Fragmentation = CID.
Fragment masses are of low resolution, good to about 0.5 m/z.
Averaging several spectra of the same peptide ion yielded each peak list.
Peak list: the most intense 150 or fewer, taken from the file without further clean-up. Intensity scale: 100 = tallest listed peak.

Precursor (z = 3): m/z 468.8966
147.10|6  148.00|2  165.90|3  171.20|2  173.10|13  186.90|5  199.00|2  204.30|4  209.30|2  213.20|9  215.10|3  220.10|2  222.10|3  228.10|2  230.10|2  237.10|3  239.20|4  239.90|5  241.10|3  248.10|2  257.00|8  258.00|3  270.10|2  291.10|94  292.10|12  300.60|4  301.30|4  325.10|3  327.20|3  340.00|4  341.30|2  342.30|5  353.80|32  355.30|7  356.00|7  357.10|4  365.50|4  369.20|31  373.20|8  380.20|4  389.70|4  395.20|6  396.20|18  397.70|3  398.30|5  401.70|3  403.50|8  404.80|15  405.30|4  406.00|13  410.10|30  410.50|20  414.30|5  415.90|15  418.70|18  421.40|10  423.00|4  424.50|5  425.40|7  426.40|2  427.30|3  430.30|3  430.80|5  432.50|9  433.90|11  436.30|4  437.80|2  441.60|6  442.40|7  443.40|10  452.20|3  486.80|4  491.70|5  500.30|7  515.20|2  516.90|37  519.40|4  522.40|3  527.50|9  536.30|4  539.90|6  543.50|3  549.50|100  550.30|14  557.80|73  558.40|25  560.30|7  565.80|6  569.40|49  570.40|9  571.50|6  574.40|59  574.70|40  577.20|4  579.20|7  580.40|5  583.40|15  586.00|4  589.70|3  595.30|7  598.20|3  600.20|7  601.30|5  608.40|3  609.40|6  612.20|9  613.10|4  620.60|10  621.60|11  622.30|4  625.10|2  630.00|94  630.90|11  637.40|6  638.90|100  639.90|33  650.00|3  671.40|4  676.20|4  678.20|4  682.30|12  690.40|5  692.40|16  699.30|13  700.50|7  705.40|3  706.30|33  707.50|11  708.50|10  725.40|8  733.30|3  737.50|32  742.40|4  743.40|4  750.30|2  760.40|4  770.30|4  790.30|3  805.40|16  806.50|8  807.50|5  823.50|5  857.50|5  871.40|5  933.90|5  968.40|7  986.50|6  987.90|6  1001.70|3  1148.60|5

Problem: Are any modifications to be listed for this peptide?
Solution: No, none to report.

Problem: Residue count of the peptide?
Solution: Number of residues: 12.

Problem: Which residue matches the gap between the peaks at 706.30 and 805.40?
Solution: The distance between the peaks is 99.10, which fits the residue mass of valine (V), 99.07.

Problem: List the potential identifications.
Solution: KEDVQVHYDSGK
Posterior probability: 99%

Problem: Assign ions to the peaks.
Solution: 147.10 -> y1; 291.10 -> y3; 353.80 -> y6^2; 373.20 -> b3; 403.50 -> y7^2; 418.70 -> b7^2; 516.90 -> y9^2; 557.80 -> b9^2; 569.40 -> y5; 570.40 -> y5 M+1; 574.40 -> y10^2; 583.40 -> b5-NH3; 600.20 -> b5; 630.00 -> b11^2; 638.90 -> y11^2; 699.30 -> b6; 706.30 -> y6; 805.40 -> y7; 806.50 -> y7 M+1

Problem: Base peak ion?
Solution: The annotation at m/z 638.90 is y11^2, which stands for the last 11 residues (EDVQVHYDSGK), charge 2+.

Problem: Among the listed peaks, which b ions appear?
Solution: b3, b5, b6, b7, b9 and b11.

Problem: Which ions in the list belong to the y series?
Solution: y1, y3, y5, y6, y7, y9, y10 and y11.

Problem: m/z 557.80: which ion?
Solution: That peak, m/z 557.80, is b9^2: the first 9 residues (KEDVQVHYD), charge 2+.